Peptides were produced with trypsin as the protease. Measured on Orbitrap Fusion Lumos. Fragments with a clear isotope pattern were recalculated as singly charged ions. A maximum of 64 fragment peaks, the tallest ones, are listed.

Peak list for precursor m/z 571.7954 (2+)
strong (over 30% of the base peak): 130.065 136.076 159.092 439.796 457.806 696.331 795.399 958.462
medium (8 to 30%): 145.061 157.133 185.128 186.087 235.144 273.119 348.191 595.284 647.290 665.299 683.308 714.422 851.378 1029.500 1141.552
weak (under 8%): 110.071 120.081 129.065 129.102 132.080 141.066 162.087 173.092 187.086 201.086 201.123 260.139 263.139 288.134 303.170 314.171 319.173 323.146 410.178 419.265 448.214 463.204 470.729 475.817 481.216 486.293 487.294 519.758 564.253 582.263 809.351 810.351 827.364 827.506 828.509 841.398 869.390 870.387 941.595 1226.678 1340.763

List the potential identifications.
LAYVTFESGR
Assignment confidence: very strong, 99%

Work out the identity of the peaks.
120.08 is imm. F | 136.08 is imm. Y | 145.06 is internal SG | 157.13 is a2 | 185.13 is b2 | 201.12 is internal VT | 235.14 is internal YV-28 | 263.14 is internal YV | 319.17 is y3 | 348.19 is b3 | 448.21 is y4 | 470.73 is y8-18^2 | 595.28 is y5 | 696.33 is y6 | 795.40 is y7 | 958.46 is y8 | 1029.50 is y9